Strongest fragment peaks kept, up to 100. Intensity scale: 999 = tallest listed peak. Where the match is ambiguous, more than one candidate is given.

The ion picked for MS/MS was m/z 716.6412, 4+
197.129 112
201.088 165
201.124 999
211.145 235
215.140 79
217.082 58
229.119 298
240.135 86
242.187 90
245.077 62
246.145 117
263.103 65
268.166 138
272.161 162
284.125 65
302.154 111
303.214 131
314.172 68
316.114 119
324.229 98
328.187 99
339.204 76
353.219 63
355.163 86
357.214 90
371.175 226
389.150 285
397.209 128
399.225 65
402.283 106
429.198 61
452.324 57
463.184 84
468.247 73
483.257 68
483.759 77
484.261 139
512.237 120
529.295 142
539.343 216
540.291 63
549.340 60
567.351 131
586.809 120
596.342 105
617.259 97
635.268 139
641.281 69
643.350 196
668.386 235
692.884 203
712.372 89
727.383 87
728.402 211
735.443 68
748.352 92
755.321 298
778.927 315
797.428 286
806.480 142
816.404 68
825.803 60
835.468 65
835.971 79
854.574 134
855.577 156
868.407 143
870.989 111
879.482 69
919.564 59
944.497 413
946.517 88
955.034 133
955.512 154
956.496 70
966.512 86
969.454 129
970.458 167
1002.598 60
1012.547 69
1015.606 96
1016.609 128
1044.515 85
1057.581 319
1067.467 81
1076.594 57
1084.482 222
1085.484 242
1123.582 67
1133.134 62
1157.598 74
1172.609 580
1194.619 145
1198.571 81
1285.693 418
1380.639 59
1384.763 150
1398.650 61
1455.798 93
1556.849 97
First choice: DIC(cam)PILKDPAALTAVIDLFEEHVRK
Assignment confidence: 99%
Chemical formula: C129H211N33O38S; Calculated mass: 2862.5314 Da; Cleavages seen: 20 of 24; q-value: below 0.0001; Protein's organism: Dicentrarchus labrax; Measured neutral mass: 2862.536 Da; Residues whose order the peaks leave open: D1-I2, P4-I5, P9-A10, R24-K25
What each peak is: int LT-H2O = 197.13, a2 = 201.12, int PI = 211.15, int LT = 215.14, b2 = 229.12, int PAA = 240.14, int LK = 242.19, int TAV = 272.16, int DPA = 284.13, y2 = 303.21, int PIL = 324.23, int VID = 328.19, int PAAL = 353.22, int DPAA = 355.16, int LKD = 357.21, int IC(cam)P = 371.18, b3 = 389.15, int AVID = 399.23, y3 = 402.28, int PILK = 452.32, int IC(cam)PI = 484.26, y8++ = 529.30, y4 = 539.34, int PILKD = 567.35, y9++ = 586.81, y10++ = 643.35, y5 = 668.39, y11++ = 692.88, b6 = 712.37, y12++ = 728.40, y13++ = 778.93, y6 = 797.43, y22+++ = 825.80, y14++ = 835.47, y14++ isotope = 835.97, y15++ = 870.99, y7 = 944.50, y17-NH3++ = 946.52, y17++ = 955.03, y18++ = 1012.55, y8 = 1057.58, y19++ = 1076.59, b10 = 1123.58, y20++ = 1133.13, y9 = 1172.61, b11 = 1194.62, y10 = 1285.69, y11 = 1384.76, y12 = 1455.80, y13 = 1556.85

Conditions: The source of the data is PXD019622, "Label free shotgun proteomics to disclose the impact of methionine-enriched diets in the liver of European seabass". The sample material stems from Dicentrarchus labrax. Experimental condition: material: liver; time: 85 days of feeding. Proteins were digested with trypsin. Data acquired on Q Exactive.